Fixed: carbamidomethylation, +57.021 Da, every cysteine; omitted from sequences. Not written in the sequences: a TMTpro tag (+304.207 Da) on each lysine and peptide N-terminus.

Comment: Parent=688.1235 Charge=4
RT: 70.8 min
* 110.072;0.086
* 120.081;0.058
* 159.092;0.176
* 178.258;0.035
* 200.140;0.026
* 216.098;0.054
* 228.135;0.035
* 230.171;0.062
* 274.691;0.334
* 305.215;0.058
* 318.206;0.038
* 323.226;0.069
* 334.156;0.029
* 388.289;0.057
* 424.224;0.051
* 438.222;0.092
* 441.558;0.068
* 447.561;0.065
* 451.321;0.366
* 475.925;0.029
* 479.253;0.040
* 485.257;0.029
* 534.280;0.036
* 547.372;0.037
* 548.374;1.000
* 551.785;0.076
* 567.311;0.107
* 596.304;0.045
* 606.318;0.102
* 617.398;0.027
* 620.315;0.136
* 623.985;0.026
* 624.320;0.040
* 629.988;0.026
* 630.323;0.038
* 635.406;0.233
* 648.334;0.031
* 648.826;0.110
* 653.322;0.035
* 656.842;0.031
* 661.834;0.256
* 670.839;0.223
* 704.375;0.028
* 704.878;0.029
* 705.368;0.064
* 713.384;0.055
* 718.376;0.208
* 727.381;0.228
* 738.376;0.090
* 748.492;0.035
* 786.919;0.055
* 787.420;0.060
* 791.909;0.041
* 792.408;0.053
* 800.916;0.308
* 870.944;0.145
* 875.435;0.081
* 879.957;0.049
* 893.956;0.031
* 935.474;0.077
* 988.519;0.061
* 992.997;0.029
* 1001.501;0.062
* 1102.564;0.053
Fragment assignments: {"110.072": "imm(H)", "120.081": "imm(F)", "159.092": "imm(W)", "200.140": "IN-CO internal", "216.098": "TN internal", "228.135": "IN internal", "274.691": "y2^2", "305.215": "tag ion", "318.206": "y3^2", "334.156": "FW internal", "438.222": "b6^2", "447.561": "b10^3", "451.321": "y1", "485.257": "b11^3", "534.280": "b12^3", "548.374": "y2", "551.785": "b8^2", "567.311": "b2", "596.304": "b13^3", "606.318": "b3-H2O", "617.398": "y3-H2O", "620.315": "b9^2", "629.988": "b14^3", "630.323": "b14^3 M+1", "635.406": "y3", "661.834": "b10-H2O^2", "670.839": "b10^2", "718.376": "b11-H2O^2", "727.381": "b11^2", "738.376": "b5", "748.492": "y4", "791.909": "b12-H2O^2", "792.408": "b12-NH3^2", "800.916": "b12^2", "875.435": "b6", "893.956": "b13^2", "935.474": "b14-H2O^2", "988.519": "b7", "1001.501": "b15^2", "1102.564": "b8"}
Plausible peptides:
1. FN[Deamidated]GGGHINHTIFWTNLSPK - 98%
PTMs: deamidation on N2 | Chemical formula: C115[13C]14H191N29[15N]4O33 | Calculated mass: 2748.4633 Da | Precursor error: +0.6 ppm | Bond coverage: 15 of 18 | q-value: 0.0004 | Taxon: Mus musculus | Observed mass: 2748.465 Da | Residues whose order the peaks leave open: F1-N2

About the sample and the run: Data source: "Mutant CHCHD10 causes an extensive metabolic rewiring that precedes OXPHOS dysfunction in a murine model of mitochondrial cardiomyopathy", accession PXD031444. Organism of origin: Mus musculus. The study asks how mutant CHCHD10 drives metabolic rewiring and the mitochondrial integrated stress response in the heart before bioenergetic failure. Heart tissue from CHCHD10 knock-in mutant mice and wild-type controls was profiled by proteomics. Conditions of this sample: material: heart. Protein cleavage by trypsin. The peptide ions were fragmented by HCD; the mass spectrometer was Orbitrap Fusion Lumos.